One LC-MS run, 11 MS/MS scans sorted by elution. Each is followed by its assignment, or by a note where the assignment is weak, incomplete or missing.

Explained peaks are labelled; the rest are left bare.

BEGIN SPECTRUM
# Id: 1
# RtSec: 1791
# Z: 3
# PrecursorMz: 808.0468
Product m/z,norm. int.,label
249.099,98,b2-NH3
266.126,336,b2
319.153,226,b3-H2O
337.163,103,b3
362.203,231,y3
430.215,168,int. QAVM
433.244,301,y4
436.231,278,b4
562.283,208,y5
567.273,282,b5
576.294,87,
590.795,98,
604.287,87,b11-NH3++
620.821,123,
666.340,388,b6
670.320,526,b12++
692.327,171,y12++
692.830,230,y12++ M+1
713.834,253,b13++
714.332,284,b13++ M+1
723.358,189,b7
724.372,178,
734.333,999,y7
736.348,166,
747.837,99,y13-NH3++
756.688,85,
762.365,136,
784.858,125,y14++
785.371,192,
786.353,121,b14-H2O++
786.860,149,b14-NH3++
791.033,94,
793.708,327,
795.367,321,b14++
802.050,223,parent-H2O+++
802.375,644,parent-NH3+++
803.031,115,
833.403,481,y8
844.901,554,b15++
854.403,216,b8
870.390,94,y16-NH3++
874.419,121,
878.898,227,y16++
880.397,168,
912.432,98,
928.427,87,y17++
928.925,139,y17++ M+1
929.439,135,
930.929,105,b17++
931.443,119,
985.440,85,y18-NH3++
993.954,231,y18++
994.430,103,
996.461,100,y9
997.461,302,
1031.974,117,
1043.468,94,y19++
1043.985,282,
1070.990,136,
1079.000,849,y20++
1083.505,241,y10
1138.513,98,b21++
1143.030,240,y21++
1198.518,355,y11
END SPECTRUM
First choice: HQAVMVGMGQK(cam)DSYVGDEAQSK [90%]
Measured neutral mass: 2421.119 Da

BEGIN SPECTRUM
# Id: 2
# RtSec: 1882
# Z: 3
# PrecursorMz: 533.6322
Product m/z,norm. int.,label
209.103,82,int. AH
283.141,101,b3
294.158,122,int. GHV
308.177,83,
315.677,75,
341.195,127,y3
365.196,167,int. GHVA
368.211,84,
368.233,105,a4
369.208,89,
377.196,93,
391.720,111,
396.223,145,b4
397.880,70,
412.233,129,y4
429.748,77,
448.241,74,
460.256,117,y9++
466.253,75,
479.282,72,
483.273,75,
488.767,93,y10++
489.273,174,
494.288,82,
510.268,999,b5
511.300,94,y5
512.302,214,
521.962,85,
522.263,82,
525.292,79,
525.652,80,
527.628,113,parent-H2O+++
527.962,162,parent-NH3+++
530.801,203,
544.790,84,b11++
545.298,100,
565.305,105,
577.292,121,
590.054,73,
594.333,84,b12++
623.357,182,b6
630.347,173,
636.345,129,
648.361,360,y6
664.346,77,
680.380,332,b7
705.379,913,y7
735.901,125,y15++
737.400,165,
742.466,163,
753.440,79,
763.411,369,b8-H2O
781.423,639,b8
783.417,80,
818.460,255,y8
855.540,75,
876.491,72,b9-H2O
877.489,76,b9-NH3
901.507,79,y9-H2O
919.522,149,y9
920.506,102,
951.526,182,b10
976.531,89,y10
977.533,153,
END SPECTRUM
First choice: QAT(-h2o)INIGTIGHVAHGK [70%]
Measured neutral mass: 1597.875 Da

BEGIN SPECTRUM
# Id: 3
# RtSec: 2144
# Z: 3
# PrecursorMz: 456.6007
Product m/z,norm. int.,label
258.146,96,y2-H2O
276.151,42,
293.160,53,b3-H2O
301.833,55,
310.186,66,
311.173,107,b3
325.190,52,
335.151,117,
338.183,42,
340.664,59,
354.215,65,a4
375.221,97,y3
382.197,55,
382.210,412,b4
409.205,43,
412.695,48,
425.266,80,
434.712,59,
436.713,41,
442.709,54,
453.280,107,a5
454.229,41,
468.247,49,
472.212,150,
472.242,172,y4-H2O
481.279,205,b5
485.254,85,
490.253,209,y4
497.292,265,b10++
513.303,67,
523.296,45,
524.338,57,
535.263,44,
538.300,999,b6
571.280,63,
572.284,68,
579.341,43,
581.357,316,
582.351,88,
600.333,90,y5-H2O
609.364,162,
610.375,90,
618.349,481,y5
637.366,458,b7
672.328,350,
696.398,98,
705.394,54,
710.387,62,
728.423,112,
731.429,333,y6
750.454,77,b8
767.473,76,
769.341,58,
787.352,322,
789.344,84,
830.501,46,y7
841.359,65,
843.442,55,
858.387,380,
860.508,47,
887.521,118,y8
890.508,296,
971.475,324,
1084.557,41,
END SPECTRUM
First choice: QT(-h2o)VAVGVIKDVEK [85%]
Measured neutral mass: 1366.780 Da

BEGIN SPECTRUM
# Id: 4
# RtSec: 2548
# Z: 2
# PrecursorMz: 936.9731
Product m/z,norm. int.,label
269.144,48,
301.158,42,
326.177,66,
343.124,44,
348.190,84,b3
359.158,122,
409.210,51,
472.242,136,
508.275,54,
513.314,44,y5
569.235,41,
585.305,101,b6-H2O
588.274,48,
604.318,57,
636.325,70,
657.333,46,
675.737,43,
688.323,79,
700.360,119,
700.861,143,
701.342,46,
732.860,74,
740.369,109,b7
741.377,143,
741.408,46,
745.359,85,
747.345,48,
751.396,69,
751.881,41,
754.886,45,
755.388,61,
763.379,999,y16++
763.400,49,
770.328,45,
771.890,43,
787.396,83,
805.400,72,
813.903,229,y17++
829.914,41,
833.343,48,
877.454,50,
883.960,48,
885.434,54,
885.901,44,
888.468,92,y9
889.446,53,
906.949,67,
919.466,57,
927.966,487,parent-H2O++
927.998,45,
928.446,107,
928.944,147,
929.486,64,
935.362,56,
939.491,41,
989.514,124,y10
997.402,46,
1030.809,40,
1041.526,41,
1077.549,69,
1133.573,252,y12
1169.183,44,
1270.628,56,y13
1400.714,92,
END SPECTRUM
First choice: VFTPGTHGSTFGGNPLGAR [90%]
Measured neutral mass: 1871.932 Da

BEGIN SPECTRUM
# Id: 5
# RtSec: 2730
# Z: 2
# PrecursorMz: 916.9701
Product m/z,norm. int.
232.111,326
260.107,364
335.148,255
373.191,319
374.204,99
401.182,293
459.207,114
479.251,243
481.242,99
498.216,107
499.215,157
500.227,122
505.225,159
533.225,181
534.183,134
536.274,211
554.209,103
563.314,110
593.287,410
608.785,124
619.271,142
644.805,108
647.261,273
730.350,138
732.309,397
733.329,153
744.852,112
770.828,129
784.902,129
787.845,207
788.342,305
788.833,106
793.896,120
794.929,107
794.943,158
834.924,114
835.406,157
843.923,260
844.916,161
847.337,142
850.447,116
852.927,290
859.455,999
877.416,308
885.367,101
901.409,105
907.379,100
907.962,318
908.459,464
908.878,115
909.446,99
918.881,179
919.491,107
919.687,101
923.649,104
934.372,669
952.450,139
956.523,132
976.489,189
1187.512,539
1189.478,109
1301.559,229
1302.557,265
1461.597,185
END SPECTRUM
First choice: no peptide assigned
Measured neutral mass: 1831.926 Da

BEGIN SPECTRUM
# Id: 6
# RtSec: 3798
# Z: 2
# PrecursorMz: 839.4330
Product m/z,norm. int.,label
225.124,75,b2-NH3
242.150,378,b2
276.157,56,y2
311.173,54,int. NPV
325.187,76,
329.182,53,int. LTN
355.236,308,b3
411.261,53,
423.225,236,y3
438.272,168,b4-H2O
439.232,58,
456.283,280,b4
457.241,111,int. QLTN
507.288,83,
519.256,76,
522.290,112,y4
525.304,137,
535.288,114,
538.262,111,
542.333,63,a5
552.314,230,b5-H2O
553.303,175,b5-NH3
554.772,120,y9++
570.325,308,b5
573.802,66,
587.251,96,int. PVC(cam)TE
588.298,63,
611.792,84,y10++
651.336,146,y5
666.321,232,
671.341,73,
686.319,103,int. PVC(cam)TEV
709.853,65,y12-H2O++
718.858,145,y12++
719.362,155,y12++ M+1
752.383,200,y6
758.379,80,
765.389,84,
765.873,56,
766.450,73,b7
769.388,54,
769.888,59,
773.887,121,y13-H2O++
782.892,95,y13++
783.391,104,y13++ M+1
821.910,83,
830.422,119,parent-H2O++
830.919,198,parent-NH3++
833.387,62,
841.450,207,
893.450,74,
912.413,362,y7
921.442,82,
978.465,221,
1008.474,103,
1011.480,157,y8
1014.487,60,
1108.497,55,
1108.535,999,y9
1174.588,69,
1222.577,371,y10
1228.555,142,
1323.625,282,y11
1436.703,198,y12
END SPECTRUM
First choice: IQLTNPVC(cam)TEVFEK [75%]
Measured neutral mass: 1676.851 Da

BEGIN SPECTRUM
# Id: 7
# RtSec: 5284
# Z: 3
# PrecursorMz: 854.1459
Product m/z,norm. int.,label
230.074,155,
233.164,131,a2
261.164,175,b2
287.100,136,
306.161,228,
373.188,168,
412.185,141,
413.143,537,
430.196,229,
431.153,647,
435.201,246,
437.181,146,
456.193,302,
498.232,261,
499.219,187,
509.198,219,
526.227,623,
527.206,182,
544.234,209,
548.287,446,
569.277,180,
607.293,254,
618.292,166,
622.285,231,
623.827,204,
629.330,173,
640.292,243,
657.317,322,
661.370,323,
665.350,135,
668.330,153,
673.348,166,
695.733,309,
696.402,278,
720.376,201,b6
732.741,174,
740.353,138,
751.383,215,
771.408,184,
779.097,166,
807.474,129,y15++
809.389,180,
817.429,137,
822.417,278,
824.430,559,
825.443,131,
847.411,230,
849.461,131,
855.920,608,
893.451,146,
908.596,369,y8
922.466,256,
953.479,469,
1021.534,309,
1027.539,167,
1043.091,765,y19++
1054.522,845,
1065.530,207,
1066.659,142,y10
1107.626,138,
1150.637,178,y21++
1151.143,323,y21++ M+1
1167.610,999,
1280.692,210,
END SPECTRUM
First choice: FLSQPFQVAEVFTGTPGK(cam)LVPLK [30%]
Measured neutral mass: 2559.416 Da

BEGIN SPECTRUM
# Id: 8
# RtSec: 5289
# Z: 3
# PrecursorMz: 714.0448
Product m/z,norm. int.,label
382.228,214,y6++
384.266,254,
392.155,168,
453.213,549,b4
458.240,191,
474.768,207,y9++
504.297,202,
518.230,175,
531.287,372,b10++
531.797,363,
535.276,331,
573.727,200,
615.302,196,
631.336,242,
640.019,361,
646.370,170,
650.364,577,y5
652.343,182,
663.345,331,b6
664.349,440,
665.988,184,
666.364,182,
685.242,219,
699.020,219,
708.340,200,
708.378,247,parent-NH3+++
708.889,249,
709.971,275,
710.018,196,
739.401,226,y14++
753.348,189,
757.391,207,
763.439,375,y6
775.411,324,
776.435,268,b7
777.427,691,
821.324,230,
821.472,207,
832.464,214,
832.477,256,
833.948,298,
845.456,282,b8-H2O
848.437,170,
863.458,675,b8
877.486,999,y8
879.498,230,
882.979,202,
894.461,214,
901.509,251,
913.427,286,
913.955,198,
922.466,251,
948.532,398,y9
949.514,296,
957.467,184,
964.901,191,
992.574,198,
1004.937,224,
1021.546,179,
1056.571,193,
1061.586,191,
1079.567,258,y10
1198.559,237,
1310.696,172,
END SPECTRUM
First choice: DHSLPLLSPTMAGGLFTINR [90%]
Measured neutral mass: 2139.113 Da

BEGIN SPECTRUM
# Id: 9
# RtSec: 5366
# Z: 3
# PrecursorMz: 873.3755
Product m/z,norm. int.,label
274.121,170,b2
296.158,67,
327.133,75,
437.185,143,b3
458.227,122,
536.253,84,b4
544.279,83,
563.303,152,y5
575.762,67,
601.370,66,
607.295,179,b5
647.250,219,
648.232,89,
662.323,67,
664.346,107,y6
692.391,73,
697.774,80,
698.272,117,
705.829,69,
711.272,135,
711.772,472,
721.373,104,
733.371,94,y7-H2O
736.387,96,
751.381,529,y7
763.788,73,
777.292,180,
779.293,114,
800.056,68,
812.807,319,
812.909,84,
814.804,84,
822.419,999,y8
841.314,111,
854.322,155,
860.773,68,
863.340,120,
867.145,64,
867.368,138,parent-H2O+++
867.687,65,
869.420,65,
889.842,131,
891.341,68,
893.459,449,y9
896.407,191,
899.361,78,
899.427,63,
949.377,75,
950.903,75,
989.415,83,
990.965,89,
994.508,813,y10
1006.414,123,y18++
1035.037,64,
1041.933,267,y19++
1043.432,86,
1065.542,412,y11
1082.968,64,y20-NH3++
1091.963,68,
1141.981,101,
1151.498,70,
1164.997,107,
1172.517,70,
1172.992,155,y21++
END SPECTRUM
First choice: LC(cam)YVALDFEQEM(ox)ATAASTSSLEK, carrying a calcium ion in place of two protons (+37.947 Da) at an undetermined site [90%]
Measured neutral mass: 2617.105 Da

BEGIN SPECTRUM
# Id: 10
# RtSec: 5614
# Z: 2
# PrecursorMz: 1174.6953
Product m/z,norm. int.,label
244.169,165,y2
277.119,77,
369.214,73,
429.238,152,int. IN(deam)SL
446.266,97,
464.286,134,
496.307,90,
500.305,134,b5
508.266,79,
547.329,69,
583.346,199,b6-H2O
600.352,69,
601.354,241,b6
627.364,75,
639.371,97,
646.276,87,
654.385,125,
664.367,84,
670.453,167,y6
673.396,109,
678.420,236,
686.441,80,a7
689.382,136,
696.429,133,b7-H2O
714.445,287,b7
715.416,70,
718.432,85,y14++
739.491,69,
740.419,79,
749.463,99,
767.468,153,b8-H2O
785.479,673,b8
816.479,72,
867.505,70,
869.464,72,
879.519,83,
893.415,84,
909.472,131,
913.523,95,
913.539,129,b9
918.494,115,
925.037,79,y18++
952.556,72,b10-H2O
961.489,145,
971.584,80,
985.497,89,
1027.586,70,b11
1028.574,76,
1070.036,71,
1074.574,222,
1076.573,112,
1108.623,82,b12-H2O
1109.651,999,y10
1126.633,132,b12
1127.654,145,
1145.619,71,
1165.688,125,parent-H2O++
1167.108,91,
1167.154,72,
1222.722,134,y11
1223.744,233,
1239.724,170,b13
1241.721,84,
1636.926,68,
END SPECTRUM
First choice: LLSSVTIAQGGVLPNIN(deam)SLLLPK [70%] or LLSSVTIAQGGVLPN(deam)INSLLLPK [5%]
Measured neutral mass: 2347.376 Da

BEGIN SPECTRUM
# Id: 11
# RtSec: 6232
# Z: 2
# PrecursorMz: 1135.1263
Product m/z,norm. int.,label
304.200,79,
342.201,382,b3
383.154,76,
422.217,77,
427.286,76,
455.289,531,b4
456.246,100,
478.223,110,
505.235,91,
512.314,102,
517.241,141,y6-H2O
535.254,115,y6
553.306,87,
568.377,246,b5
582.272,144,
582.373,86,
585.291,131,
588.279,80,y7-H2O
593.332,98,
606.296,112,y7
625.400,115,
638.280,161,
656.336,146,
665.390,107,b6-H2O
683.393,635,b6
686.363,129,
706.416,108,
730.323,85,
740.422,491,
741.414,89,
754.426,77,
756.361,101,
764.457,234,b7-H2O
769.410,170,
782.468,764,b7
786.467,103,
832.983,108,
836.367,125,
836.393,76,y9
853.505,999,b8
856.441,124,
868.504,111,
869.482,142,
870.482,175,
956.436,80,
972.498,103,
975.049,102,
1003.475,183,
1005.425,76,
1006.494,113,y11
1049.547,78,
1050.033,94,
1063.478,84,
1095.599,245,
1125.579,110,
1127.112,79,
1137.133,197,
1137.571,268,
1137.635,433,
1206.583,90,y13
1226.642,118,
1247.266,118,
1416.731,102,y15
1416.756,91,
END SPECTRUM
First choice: DLLLLDVAPLSLGIETAGGVMTA [99%]
Measured neutral mass: 2268.238 Da

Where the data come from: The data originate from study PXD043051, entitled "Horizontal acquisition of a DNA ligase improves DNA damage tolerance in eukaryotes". Sample: Adineta vaga. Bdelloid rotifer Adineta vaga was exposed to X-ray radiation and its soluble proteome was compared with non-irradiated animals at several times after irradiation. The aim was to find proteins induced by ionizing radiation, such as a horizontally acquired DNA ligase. The proteins underwent trypsin digestion. Spectra from timsTOF Pro.